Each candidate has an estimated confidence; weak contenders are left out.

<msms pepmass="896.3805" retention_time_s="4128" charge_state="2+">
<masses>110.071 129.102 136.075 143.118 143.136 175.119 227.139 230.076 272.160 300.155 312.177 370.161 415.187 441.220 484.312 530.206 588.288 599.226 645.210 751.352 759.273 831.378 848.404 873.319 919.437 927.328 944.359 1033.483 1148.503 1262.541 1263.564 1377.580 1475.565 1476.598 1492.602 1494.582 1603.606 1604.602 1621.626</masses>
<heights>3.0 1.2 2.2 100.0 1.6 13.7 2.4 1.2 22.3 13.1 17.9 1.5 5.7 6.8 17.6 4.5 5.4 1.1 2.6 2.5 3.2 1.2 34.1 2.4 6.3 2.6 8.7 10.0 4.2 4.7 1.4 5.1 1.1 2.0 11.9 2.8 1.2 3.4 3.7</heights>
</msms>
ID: [+57.0215]-IEDDNDNAPYFEHR 0.65; else IE[+57.0215]DDNDNAPYFEHR 0.05; else none of these 0.30
The doubt is over which residue is modified.
Peak labels (first sequence): 175.119 (y1) | 312.177 (y2) | 441.220 (y3) | 588.288 (y4) | 751.352 (y5) | 848.404 (y6) | 919.437 (y7) | 1033.483 (y8) | 1148.503 (y9) | 1262.541 (y10) | 1377.580 (y11) | 1492.602 (y12) | 300.155 (b2) | 415.187 (b3) | 530.206 (b4) | 759.273 (b6) | 873.319 (b7) | 944.359 (b8) | 831.378 (y6-17) | 1475.565 (y12-17) | 927.328 (b8-17) | 143.118 (a1) | 272.160 (a2) | 230.076 (int. DN) | 110.071 (Imm-H) | 136.075 (Imm-Y)

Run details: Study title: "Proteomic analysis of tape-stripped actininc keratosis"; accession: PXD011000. Source organism: Homo sapiens. Conditions of this sample: material: tape-stripped skin stratum corneum; clinical group: normal skin. Peptides were produced with trypsin as the protease. Instrument: Q Exactive; fragmentation: HCD.